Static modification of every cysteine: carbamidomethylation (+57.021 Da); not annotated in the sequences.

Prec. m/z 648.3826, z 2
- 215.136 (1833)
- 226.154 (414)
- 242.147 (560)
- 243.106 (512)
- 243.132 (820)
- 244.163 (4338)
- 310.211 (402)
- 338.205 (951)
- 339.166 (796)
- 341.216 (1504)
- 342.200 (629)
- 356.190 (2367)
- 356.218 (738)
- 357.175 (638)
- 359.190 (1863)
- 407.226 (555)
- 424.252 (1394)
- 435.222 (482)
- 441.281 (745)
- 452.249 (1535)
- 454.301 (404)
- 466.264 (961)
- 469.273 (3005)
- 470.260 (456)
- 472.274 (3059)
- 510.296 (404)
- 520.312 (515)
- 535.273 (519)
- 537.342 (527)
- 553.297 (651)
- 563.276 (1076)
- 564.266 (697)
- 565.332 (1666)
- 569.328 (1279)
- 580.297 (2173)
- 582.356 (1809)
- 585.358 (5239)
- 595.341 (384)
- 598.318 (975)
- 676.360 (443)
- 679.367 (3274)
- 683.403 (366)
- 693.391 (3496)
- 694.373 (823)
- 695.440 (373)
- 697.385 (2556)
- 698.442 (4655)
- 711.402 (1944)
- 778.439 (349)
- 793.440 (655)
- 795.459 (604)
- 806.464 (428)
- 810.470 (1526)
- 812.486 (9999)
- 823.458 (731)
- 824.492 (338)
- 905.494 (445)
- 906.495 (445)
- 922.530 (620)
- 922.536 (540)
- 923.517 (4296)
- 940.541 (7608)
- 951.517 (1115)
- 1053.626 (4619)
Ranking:
#1 ELLQNLILDPK, firm
PTMs: none
Molecular formula: C59H102N14O18
Calculated monoisotopic mass: 1294.7497 Da
Share of listed intensity explained: 69%
Cleavages seen: 8 of 10
Neutral mass: 1294.751 Da
Order taken from the database: E1-L2, P10-K11
Marked peaks: y(7) at 812.486; y(8) at 940.541; y(5) at 585.358; y(6) at 698.442; y(9) at 1053.626; y(2) at 244.163; y(8)-17 at 923.517; b(6)-18 at 693.391; y(4) at 472.274; internal-LLQN at 469.273; internal-LQN at 356.190; b(6) at 711.402; y(3) at 359.190; a(2) at 215.136; y(6)-17^2+ at 341.216; b(5) at 598.318; b(4)-18 at 466.264; b(3)-18 at 338.205; b(6)-17 at 694.373; b(2) at 243.132; b(3) at 356.218; internal-ILD at 342.200; y(7)-17 at 795.459; internal-LQ at 242.147; y(8)-18 at 922.536; internal-QN at 243.106; y(2)-18 at 226.154; internal-NLIL at 454.301; a(6) at 683.403; b(7) at 824.492

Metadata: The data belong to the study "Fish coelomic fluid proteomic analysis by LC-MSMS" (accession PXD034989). Whole fluids stacked on NuPAGE gel and in-gel trypsin digested; HPLC fractions digested in solution. nanoLC on Aurora C18 column with 120 min (fluids) or 40 min (fractions) gradient, timsTOF Pro PASEF DDA. Proteolysis: trypsin. Instrument: timsTOF Pro.